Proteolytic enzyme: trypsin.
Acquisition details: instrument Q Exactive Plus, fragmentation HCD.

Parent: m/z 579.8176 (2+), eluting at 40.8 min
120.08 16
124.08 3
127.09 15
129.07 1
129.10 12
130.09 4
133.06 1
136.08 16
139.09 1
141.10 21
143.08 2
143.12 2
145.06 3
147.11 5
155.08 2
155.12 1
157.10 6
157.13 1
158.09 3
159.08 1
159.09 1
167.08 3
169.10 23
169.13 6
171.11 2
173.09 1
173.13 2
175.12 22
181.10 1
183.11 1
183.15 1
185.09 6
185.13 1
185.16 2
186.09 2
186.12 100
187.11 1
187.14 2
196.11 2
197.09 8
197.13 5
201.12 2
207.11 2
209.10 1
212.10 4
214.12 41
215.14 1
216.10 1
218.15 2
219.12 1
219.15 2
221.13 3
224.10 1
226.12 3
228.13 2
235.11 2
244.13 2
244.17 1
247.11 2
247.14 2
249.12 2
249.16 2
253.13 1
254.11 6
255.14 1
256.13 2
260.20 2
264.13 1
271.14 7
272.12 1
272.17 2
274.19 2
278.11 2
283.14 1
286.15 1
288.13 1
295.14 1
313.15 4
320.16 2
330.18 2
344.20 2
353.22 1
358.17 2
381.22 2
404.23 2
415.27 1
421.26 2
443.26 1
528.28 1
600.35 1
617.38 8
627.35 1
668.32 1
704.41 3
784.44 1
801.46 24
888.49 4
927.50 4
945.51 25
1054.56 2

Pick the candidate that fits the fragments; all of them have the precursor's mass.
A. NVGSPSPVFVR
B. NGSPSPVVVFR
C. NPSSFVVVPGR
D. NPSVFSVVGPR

Best fit: A
Matches among the b and y ions: 11 for A, 2 for B, 3 for C and 4 for D.

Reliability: 99%
Explained peaks: y1 at 175.12 | y2 at 274.19 | y3 at 421.26 | y5 at 617.38 | y6 at 704.41 | y7 at 801.46 | y8 at 888.49 | y9 at 945.51 | b2 at 214.12 | b3 at 271.14 | b4 at 358.17 | y1-NH3 at 158.09 | y3-NH3 at 404.23 | y5-NH3 at 600.35 | y6-NH3++ at 344.20 | y7-NH3 at 784.44 | y9-H2O at 927.50 | b2-H2O at 196.11 | b2-NH3 at 197.09 | b3-H2O at 253.13 | b3-NH3 at 254.11 | a2 at 186.12 | int(VG-CO) at 129.10 | int(GS) at 145.06 | int(VG) at 157.10 | int(SP-H2O) at 167.08 | int(PV-CO) at 169.13 | int(SP) at 185.09 | int(PV) at 197.13 | int(VF-CO) at 219.15 | int(VGS-H2O) at 226.12 | int(VGS) at 244.13 | int(VF) at 247.14 | int(SPS) at 272.12 | int(PSPV) at 381.22 | int(PVFV) at 443.26 | int(PSPVF) at 528.28 | int(PSPVFV) at 627.35 | imm(F) at 120.08